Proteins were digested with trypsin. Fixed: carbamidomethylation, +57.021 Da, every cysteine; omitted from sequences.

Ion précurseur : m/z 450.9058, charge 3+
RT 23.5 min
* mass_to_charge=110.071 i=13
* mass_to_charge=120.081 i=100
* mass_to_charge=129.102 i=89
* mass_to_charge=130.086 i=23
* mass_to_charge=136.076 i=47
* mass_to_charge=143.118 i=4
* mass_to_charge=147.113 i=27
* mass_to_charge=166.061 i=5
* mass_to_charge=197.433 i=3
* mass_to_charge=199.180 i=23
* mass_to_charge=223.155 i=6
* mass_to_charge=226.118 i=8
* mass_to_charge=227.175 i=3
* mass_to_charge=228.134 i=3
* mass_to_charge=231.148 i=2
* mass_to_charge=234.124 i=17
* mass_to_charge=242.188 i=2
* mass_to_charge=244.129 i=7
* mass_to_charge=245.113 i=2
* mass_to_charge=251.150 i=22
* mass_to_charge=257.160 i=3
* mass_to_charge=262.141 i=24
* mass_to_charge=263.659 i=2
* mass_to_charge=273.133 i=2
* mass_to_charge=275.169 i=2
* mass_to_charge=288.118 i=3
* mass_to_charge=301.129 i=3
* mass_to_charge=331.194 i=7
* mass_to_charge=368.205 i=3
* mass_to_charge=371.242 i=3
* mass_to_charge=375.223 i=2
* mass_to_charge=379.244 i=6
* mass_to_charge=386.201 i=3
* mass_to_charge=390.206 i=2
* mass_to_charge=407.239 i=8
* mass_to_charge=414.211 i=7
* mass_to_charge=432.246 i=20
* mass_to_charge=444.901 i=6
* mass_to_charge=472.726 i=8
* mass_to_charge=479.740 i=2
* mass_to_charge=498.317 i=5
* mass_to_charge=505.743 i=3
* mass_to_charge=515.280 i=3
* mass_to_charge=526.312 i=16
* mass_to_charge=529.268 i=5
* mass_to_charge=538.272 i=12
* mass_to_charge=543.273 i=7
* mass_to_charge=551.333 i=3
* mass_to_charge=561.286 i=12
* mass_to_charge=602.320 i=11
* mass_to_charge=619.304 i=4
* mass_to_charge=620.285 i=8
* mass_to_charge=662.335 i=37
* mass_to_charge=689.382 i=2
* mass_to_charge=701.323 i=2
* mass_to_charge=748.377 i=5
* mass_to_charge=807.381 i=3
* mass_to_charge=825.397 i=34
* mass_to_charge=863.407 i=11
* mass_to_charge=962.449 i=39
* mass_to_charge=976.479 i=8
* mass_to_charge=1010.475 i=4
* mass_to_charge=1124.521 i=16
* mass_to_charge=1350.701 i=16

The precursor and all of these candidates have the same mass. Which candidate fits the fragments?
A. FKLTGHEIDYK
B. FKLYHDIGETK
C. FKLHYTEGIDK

C, peptide FKLHYTEGIDK. The counts of b and y ions that match are 4 for A, 6 for B and 14 for C.

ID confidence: confident, 99%
Ion assignments:
* 147.11 = y1
* 262.14 = y2
* 375.22 = y3
* 432.25 = y4
* 561.29 = y5
* 662.34 = y6
* 825.40 = y7
* 962.45 = y8
* 538.27 = y9^2+
* 602.32 = y10^2+
* 526.31 = b4
* 263.66 = b4^2+
* 689.38 = b5
* 976.48 = b8
* 129.10 = y1-H2O
* 130.09 = y1-NH3
* 244.13 = y2-H2O
* 245.11 = y2-NH3
* 543.27 = y5-H2O
* 807.38 = y7-H2O
* 472.73 = y8-H2O^2+
* 529.27 = y9-H2O^2+
* 371.24 = b3-H2O
* 479.74 = b8-H2O^2+
* 498.32 = a4
* 444.90 = precursor-H2O^3+
* 1350.70 = precursor
* 223.16 = LH-CO internal
* 242.19 = KL internal
* 251.15 = LH internal
* 273.13 = HY-CO internal
* 288.12 = TEG internal
* 301.13 = HY internal
* 379.24 = KLH internal
* 414.21 = LHY internal
* 110.07 = H immonium
* 120.08 = F immonium
* 136.08 = Y immonium